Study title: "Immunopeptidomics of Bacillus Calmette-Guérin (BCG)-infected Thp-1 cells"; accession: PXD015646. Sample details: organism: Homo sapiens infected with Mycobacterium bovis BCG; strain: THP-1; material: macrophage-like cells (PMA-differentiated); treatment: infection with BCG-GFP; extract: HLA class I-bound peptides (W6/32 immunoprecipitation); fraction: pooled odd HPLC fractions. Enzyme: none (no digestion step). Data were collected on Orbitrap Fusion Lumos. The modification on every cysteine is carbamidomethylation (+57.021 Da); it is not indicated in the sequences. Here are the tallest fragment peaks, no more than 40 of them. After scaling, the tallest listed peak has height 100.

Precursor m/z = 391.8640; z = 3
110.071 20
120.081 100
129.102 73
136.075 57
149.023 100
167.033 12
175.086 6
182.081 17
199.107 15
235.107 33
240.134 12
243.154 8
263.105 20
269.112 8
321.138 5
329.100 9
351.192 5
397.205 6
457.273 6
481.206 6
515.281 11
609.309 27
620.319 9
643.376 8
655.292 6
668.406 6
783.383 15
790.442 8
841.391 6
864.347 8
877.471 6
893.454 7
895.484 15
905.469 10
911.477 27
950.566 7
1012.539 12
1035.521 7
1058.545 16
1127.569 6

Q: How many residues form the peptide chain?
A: It contains 9 residues.

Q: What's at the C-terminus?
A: Residue: tyrosine (Y).

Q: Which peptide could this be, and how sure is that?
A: DFKKEEKSY
Probability: 99%

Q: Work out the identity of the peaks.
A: 120.081 [imm(F)]; 136.075 [imm(Y)]; 182.081 [y1]; 199.107 [y3++]; 235.107 [a2]; 263.105 [b2]; 269.112 [y2]; 397.205 [y3]; 515.281 [int(KKEE)]; 655.292 [y5]; 783.383 [y6]; 877.471 [a7]; 905.469 [b7]; 911.477 [y7]; 1058.545 [y8]

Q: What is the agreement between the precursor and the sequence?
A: Calc. m/z 391.8644, error -1.0 ppm.

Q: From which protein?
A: UDP-glucuronosyltransferase 3A2 (UGT3A2, Q3SY77, Homo sapiens), residues 66 to 74.